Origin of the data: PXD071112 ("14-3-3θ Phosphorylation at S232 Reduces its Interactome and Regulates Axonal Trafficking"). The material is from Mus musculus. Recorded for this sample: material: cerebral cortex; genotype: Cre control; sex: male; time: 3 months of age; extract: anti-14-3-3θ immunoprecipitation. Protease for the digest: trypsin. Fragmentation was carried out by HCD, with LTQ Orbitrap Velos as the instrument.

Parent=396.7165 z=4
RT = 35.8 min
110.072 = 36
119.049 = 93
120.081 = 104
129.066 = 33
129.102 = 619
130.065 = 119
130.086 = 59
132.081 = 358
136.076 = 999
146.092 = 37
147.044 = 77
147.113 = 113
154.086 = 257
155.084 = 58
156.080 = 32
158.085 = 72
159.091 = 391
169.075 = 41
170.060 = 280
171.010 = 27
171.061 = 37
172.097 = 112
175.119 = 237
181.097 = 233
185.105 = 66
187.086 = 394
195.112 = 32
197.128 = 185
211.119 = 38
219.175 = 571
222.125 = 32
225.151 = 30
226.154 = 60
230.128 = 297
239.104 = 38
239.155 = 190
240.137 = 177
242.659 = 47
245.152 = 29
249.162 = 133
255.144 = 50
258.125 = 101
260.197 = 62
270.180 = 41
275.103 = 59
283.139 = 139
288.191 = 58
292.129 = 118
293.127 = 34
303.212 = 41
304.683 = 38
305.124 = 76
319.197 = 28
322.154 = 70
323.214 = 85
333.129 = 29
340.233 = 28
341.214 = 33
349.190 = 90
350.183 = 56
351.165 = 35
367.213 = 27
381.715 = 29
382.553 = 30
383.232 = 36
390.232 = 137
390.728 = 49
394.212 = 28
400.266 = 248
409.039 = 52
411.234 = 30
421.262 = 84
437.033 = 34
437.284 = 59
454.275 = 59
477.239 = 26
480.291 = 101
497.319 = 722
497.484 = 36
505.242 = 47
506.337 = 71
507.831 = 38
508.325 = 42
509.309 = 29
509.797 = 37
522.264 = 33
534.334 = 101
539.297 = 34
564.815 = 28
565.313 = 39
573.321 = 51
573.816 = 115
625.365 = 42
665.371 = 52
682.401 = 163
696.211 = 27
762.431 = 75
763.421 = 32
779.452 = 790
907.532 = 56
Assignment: SWFQQKPGQPPKR
ID confidence: very high
Mods: none
Chemical formula: C73H110N22O18
Bonds covered: 7 of 12
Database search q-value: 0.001
Precursor neutral mass: 1582.837 Da
Residues the ladder does not order: S1-Q5, G8-Q9
Fragment matches: [(175.12, "y1"), (303.21, "y2"), (400.27, "y3"), (497.32, "y4"), (249.16, "y4++"), (682.40, "y6"), (779.45, "y7"), (390.23, "y7++"), (907.53, "y8"), (454.28, "y8++"), (480.29, "y4-NH3"), (304.68, "y5-NH3++"), (665.37, "y6-NH3"), (762.43, "y7-NH3"), (381.72, "y7-NH3++"), (509.80, "y9-NH3++"), (573.82, "y10-NH3++"), (283.14, "internal PGQ"), (411.23, "internal QKPG"), (120.08, "immonium F"), (159.09, "immonium W")]